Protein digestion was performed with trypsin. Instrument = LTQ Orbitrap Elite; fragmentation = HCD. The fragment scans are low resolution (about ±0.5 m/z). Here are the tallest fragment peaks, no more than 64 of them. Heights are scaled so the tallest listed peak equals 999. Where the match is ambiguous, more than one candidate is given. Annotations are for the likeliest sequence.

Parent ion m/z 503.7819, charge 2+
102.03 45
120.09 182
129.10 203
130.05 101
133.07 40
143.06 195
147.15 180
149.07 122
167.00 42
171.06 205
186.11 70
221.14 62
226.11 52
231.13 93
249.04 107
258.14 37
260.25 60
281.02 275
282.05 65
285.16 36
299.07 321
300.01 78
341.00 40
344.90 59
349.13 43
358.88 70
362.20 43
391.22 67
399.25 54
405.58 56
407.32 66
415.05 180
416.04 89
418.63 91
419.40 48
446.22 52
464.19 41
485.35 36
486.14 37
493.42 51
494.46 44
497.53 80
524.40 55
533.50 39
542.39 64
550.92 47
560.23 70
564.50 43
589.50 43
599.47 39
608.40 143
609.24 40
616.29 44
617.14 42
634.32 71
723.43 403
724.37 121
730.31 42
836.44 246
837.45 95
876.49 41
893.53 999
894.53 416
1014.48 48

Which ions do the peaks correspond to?
147.15 y1 | 260.25 y2 | 407.32 y3 | 608.40 y5 | 723.43 y6 | 362.20 y6++ | 836.44 y7 | 418.63 y7++ | 893.53 y8 | 171.06 b2 | 399.25 b4 | 129.10 y1-H2O | 876.49 y8-NH3 | 730.31 b7-NH3 | 143.06 a2 | 485.35 a5 | 120.09 imm(F) | 609.24 y5 isotope | 724.37 y6 isotope | 837.45 y7 isotope | 894.53 y8 isotope

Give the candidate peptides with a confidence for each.
IGIDNSFIK
How sure: 0.99
Other possibilities: nothing close

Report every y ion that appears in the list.
y1, y2, y3, y5, y6, y7 and y8.

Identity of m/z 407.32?
The peak at m/z 407.32 belongs to y3, i.e. the last 3 residues (FIK), charge 1+.